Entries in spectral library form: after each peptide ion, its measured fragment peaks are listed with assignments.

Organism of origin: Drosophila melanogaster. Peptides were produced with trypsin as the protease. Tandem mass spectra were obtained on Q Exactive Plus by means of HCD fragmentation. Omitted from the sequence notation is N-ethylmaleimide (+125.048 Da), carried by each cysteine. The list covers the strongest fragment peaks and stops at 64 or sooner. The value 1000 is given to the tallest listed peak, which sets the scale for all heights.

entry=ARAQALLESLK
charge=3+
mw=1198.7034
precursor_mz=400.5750
Mass	rel. int.	Annotation
84.045	114	immonium E-H2O
84.081	105	immonium K-NH3
86.097	1000	immonium L/I
97.168	16
97.171	35
102.055	24	immonium E
110.072	59
115.087	19
120.081	149
128.107	31
129.102	112	y1-H2O
130.086	58	y1-NH3
136.076	45
147.113	123	y1
157.134	79	int(AL-CO)
173.129	23	int(SL-CO)
175.119	92
185.128	42	int(AL)
185.165	47
187.144	24
197.128	25
199.181	38
200.127	45
200.140	16
201.124	16	int(SL)
214.125	24	b4++
215.139	22	int(LE-CO)
217.082	20	int(ES)
223.953	18
227.132	25
235.645	42
243.134	37	int(LE)
249.160	17
249.643	39	b5++
260.197	48	y2
272.172	22
283.674	21
288.203	23
292.188	25
295.181	17	y5++
312.155	34	int(LES-H2O)
316.209	30
323.146	29
330.166	44	int(LES)
347.229	86	y3
416.261	17
418.994	24
422.216	29
427.242	89	b4
458.262	47	y4-H2O
470.284	109	a5
476.272	127	y4
479.277	21
481.253	19	b5-NH3
498.279	364	b5
523.306	28
525.375	17
583.367	43	a6
584.388	50
589.356	262	y5
594.338	24	b6-NH3
611.363	111	b6
702.439	37	y6
773.475	16	y7
Posterior probability: 0.99

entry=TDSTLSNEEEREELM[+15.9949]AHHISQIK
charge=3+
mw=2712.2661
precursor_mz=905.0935
Mass	rel. int.	Annotation
189.087	74	a2
217.082	282	b2
228.171	187
232.141	163
260.197	78	y2
286.139	63
357.213	98
360.199	135
387.150	178	b4-H2O
431.749	87	y7++
472.241	163
475.289	164	y4
482.223	70
507.267	105
588.373	81	y5
597.327	84	y10++
608.316	119
725.430	148	y6
771.375	70
777.376	83
804.400	71
823.388	67
824.847	61
833.073	357	y21+++
840.448	72
855.386	196
863.913	100
871.414	102	y22+++
872.918	1000
878.426	111
883.766	398	prec-CH4SO+++
887.416	70
890.420	68
895.910	233
896.410	284
899.093	305	prec-H2O+++
906.794	64
918.413	62
933.450	69
933.533	61	y8
968.462	60
980.929	82
1032.455	124
1055.006	160	y17++
1063.453	70	b18++
1066.523	185	y18-CH4SO++
1089.517	60	y18-H2O++
1098.521	554	y18++
1120.005	72	b19++
1124.061	63
1155.059	218	y19++
1172.555	74
1173.578	118
1206.084	99
1227.544	100	b21++
1236.550	192
1238.565	65
1249.101	240	y21++
1284.083	98	b22++
1337.596	196
1391.594	62	b12
1452.620	120
1517.660	92
1581.659	267
Posterior probability: 0.99

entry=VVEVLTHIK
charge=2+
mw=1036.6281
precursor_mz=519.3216
Mass	rel. int.	Annotation
72.082	717	immonium V
74.061	108	immonium T
84.045	103	immonium E-H2O
84.081	114	immonium K-NH3
86.097	413	immonium L/I
91.058	72
93.277	32
101.072	96
102.055	109	immonium E
110.072	199	immonium H
112.087	31
120.081	302
129.103	157	y1-H2O
130.087	49	y1-NH3
131.082	32
136.076	131
147.113	137	y1
149.045	37
157.134	55
159.076	84
167.056	299
171.149	1000	a2
173.129	107
175.119	252
199.144	512	b2
201.124	91	int(VE-CO)
223.064	40
229.119	94	int(VE)
239.095	97
249.124	45
251.150	31	int(HI)
260.197	54	y2
281.051	33
299.062	818
328.187	158	b3
341.193	71
344.977	108
352.198	46	int(LTH)
359.029	109
375.181	45
397.256	65	y3
411.248	123	y7-H2O++
415.037	159
469.787	93	y8++
473.182	327
498.304	126	y4
501.213	34
562.299	39
564.296	39
580.312	49
611.388	165	y5
617.326	31
623.334	65
630.638	81
630.972	67
667.854	47
693.395	77
708.363	29
708.866	35
710.456	189	y6
751.391	48
821.489	113	y7-H2O
839.499	626	y7
938.566	70	y8
Posterior probability: 0.99

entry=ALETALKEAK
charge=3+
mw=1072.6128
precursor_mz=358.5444
Mass	rel. int.	Annotation
84.045	44	immonium E-H2O
84.081	235	immonium K-NH3
86.097	1000	immonium L/I
91.058	35
97.168	28
102.055	64	immonium E
110.072	37
120.081	609
129.102	275	y1-H2O
130.087	76	y1-NH3
136.076	132
140.071	28
141.066	85
143.118	50
147.113	202	y1
157.134	569	a2
159.077	139
171.113	31
175.119	149
185.092	32
185.129	116	b2
187.071	129
203.103	32
207.113	97
208.039	26
213.087	30
215.139	102	int(LE-CO)
218.150	135	y2
226.155	35
235.108	46
243.134	52	int(LE)
244.166	233
258.145	44	int(KE)
279.178	27
288.204	46
301.169	29
304.162	73
310.176	90
329.183	36	y3-H2O
330.208	32	y6++
340.133	127
341.018	32
344.977	45
347.192	40	y3
380.732	77	y7++
409.245	29
427.244	31
428.288	39
436.248	253	y8-H2O++
445.254	77	y8++
467.225	207
472.259	33
475.289	36	y4
480.282	103
490.269	28
501.795	68	y9++
527.356	50
528.359	61
532.273	61
567.314	175
588.373	39	y5
654.346	26
659.409	76	y6
760.458	92	y7
Posterior probability: 0.99

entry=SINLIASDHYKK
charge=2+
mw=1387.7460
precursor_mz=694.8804
Mass	rel. int.	Annotation
97.168	104
97.171	160
102.543	53
106.941	53
110.072	158	immonium H
129.102	341	y1-H2O
130.087	90	y1-NH3
147.113	182	y1
173.031	57
173.129	798	a2
175.119	141
200.139	196	int(IN-CO)
201.123	510	b2
208.072	84
213.124	70
225.099	476
227.174	54	int(LI)
228.134	203	int(IN)
231.463	55
243.467	66
250.415	53
275.208	76	y2
315.166	977	b3
336.202	64
341.219	152	int(INL)
400.255	194	a4
410.241	96	b4-H2O
416.157	64	int(DHY)
428.251	580	b4
438.273	137	y3
496.313	80
541.335	74	b5
574.226	112
575.330	198	y4
585.819	89	y10-H2O++
594.823	608	y10++
629.349	121
665.673	156
684.851	149
685.877	161	prec-H2O++
686.365	117	prec-NH3++
688.365	73
688.678	83
689.010	162
744.765	112
759.411	74
760.757	68
777.392	250	y6
807.436	90
815.407	80
830.413	118	y7-H2O
848.426	1000	y7
872.451	77
887.463	64
928.978	349
951.485	97	b9
961.511	648	y8
1016.511	84
1074.590	154	y9
1091.539	72
1129.594	72
1176.541	84
1188.640	317	y10
1348.430	59
Posterior probability: 0.99